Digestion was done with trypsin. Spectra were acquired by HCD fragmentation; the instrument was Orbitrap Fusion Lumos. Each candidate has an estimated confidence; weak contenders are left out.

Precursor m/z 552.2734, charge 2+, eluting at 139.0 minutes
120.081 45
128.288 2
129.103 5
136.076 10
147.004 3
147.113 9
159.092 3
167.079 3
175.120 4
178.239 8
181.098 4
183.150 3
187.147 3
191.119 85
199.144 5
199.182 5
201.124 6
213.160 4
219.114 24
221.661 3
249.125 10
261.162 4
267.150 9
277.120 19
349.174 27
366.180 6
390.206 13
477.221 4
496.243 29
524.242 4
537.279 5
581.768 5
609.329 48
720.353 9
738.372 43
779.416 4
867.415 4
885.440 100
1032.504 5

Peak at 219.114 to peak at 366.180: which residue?
A difference of 147.066 is observed; it matches phenylalanine (F), residue mass 147.068.

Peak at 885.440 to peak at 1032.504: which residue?
The observed gap, 147.064, agrees with the residue mass of phenylalanine (F), 147.068.

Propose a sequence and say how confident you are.
1. AFFELFSDK	99%

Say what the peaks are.
y7 (885.440), a2 (191.119), y5 (609.329), imm(F) (120.081), y6 (738.372), y4 (496.243), y3 (349.174), b2 (219.114), internal FE (277.120), internal FEL (390.206), internal FE-28 (249.125), y6-18 (720.353), y1 (147.113), b3 (366.180), y1-18 (129.103), y8 (1032.504), internal LF (261.162), b4-18 (477.221)

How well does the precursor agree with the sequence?
That is an error of -1.1 ppm, since the calculated m/z is 552.2740.

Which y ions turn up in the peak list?
y1, y3, y4, y5, y6, y7 and y8.

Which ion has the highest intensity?
For m/z 885.440, the assignment is y7: the last 7 residues (FELFSDK), charge 1+.